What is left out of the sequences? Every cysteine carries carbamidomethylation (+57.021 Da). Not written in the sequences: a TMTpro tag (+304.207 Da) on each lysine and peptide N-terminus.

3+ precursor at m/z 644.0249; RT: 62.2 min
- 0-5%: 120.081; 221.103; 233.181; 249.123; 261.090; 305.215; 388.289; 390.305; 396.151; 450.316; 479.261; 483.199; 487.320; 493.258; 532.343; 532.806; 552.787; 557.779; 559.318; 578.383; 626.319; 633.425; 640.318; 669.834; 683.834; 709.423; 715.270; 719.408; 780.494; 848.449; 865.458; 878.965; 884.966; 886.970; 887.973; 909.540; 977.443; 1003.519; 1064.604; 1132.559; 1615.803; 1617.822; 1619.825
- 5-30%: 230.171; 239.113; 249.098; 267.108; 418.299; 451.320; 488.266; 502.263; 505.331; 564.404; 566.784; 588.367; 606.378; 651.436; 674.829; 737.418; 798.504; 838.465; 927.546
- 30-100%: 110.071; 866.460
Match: ISTMEHEFSIK
Confidence: secure, 99%
Intensity explained: 90%
Bonds covered: 10 of 10
From protein: Sodium channel and clathrin linker 1 (SCLT1, Q96NL6)
Location: 545-555
Organism: Homo sapiens
Order not shown by the fragments: none
Fragment assignments:
| m/z | ion |
|---|---|
| 110.071 | imm(H) |
| 120.081 | imm(F) |
| 239.113 | int. EH-28 |
| 249.098 | int. EH-18 |
| 261.090 | int. ME |
| 267.108 | int. EH |
| 305.215 | tag ion |
| 390.305 | a1 |
| 396.151 | int. EHE |
| 418.299 | b1 |
| 451.320 | y1 |
| 487.320 | b2-18 |
| 493.258 | b6-18^2+ |
| 502.263 | b6^2+ |
| 505.331 | b2 |
| 532.806 | y6^2+ |
| 557.779 | b7-18^2+ |
| 564.404 | y2 |
| 566.784 | b7^2+ |
| 578.383 | a3 |
| 588.367 | b3-18 |
| 606.378 | b3 |
| 633.425 | y3-18 |
| 640.318 | b8^2+ |
| 651.436 | y3 |
| 674.829 | b9-18^2+ |
| 683.834 | b9^2+ |
| 709.423 | a4 |
| 719.408 | b4-18 |
| 737.418 | b4 |
| 780.494 | y4-18 |
| 798.504 | y4 |
| 838.465 | a5 |
| 848.449 | b5-18 |
| 866.460 | b5 |
| 909.540 | y5-18 |
| 927.546 | y5 |
| 1003.519 | b6 |
| 1064.604 | y6 |
| 1132.559 | b7 |

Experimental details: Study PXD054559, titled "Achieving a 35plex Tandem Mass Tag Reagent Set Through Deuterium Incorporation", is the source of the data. This sample is of Homo sapiens origin. Conditions of this sample: material: cells. The proteins had been digested by trypsin. Acquired with HCD fragmentation.